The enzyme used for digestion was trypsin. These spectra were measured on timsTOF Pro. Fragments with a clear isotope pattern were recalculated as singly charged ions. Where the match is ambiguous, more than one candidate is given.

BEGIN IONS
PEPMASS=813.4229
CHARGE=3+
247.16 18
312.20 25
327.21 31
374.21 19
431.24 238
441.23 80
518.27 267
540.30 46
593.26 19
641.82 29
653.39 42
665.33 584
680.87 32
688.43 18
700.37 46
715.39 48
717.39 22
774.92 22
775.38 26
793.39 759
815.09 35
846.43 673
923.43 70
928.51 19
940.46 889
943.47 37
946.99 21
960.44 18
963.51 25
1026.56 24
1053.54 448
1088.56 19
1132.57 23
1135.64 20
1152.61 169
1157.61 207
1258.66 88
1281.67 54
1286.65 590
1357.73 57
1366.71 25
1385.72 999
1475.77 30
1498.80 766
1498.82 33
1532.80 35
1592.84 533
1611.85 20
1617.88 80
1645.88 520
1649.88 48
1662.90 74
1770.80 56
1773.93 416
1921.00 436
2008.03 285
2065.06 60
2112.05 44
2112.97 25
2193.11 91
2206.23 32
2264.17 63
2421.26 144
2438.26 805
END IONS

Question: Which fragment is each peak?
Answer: 374.21 -> y3 | 431.24 -> y4 | 441.23 -> int(PK(hib)E) | 518.27 -> y5 | 540.30 -> int(PK(hib)EV) | 653.39 -> int(PK(hib)EVL) | 665.33 -> y6 | 715.39 -> b7 | 775.38 -> y7-H2O | 793.39 -> y7 | 846.43 -> b8 | 923.43 -> y8-NH3 | 940.46 -> y8 | 943.47 -> b9 | 1053.54 -> y9 | 1132.57 -> b20++ | 1152.61 -> y10 | 1157.61 -> b10 | 1258.66 -> a11 | 1281.67 -> y11 | 1286.65 -> b11 | 1357.73 -> a12 | 1385.72 -> b12 | 1498.80 -> b13 | 1592.84 -> y13 | 1617.88 -> a14 | 1645.88 -> b14 | 1773.93 -> b15 | 1921.00 -> b16 | 2008.03 -> b17 | 2065.06 -> b18 | 2112.05 -> y18 | 2193.11 -> b19 | 2264.17 -> b20 | 2438.26 -> prec

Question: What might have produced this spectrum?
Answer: AVRPYAGMPK(hib)EVLFQFSGQAR (confidence 0.90)

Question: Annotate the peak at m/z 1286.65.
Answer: What appears at m/z 1286.65 is b11, namely the first 11 residues (AVRPYAGMPKE), charge 1+.

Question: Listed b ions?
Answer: b7, b8, b9, b10, b11, b12, b13, b14, b15, b16, b17, b18, b19 and b20.

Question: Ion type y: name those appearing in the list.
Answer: y3, y4, y5, y6, y7, y8, y9, y10, y11, y13 and y18.